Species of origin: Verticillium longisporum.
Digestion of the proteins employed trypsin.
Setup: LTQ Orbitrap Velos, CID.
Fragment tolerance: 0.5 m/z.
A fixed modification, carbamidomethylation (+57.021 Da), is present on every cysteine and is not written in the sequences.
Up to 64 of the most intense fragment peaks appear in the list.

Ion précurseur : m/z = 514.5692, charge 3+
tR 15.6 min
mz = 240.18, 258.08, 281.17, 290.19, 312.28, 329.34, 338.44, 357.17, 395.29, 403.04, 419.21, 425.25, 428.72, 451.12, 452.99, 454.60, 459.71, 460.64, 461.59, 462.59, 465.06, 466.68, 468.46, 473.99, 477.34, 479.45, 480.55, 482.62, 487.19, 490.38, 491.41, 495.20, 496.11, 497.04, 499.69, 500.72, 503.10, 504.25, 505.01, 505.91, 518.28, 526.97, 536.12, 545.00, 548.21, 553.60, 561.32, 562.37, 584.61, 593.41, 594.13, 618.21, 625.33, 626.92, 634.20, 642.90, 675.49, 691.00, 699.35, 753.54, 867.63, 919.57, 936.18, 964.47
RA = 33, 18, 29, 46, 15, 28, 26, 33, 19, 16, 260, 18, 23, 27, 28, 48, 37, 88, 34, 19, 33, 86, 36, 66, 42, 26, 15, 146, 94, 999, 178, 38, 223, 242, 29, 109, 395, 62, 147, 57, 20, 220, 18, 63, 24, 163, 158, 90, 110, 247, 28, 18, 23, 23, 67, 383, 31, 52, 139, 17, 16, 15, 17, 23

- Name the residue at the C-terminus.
  Arginine [R].

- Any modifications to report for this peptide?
  No reportable modification.

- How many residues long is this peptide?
  Peptide length = 15 residues.

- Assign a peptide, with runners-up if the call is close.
  GSLVGHSDNNAAEDR - 99%

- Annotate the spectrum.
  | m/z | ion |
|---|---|
| 490.38 | y4+ |
| 642.90 | y12++ |
| 419.21 | y3+ |
| 593.41 | y11++ |
| 526.97 | b11++ |
| 561.32 | y5+ |
| 482.62 | b10-H2O++ or b10-NH3++ |
| 699.35 | y13++ |
| 487.19 | y9-H2O++ |
| 466.68 | y13+++ |
| 290.19 | y2+ |
| 357.17 | b4+ |
| 240.18 | b3-H2O+ |
| 452.99 | y8++ |
| 626.92 | b13++ |

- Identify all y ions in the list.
  y2, y3, y4, y5, y8, y11, y12 and y13.